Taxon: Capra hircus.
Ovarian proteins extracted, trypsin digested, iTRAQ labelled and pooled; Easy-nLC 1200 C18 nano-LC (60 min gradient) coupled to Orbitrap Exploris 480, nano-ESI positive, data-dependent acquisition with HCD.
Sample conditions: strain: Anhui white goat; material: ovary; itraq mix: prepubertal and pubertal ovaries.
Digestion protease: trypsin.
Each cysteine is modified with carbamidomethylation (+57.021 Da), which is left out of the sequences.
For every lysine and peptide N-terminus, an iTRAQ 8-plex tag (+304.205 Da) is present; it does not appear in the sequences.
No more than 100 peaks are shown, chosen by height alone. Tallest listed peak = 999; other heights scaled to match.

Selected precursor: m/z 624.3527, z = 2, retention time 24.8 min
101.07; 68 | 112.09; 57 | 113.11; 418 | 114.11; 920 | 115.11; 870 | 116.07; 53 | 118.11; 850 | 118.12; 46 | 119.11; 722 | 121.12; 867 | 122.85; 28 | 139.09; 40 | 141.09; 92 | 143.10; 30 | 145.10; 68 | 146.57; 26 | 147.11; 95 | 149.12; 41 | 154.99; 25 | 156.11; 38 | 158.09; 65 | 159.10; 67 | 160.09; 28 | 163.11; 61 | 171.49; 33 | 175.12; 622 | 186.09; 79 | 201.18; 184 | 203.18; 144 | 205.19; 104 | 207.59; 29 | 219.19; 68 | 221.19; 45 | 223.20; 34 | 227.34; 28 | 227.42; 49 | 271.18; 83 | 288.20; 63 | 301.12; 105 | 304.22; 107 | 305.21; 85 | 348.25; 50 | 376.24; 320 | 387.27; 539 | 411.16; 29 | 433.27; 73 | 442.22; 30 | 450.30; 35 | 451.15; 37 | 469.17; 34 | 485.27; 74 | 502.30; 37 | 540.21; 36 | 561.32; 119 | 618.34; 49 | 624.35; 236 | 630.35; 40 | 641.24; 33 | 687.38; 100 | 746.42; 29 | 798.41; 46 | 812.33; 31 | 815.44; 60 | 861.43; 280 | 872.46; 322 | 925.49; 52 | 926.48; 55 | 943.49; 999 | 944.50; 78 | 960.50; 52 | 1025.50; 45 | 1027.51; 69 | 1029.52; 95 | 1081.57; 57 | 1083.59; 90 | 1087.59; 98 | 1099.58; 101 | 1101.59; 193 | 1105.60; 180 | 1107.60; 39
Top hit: AGQGQDVLR
P(correct): 99%
Close rivals: none
Mods: only the fixed ones
Elemental formula: C45[13C]7H90N17[15N]O17
Calculated mass: 1246.6937 Da
Error: -2.2 ppm
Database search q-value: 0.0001
Order not shown by the fragments: none
Peaks accounted for: 943.49 -> b7-NH3, 114.11 -> reporter, 115.11 -> reporter, 121.12 -> reporter, 118.11 -> reporter, 119.11 -> reporter, 175.12 -> y1, 387.27 -> y3, 113.11 -> reporter, 872.46 -> y8, 376.24 -> b1, 861.43 -> b6, 624.35 -> prec(2+), 561.32 -> b3, 687.38 -> y6, 305.21 -> whole tag, 271.18 -> y2-NH3, 186.09 -> int GQ, 944.50 -> b7-NH3 M+1, 485.27 -> y4-NH3, 433.27 -> b2, 101.07 -> Q immonium, 158.09 -> y1-NH3, 288.20 -> y2, 815.44 -> y7, 112.09 -> R-NH3 immonium, 960.50 -> b7, 348.25 -> a1, 618.34 -> b4, 798.41 -> y7-NH3, 118.12 -> reporter, 630.35 -> y5, 502.30 -> y4, 746.42 -> b5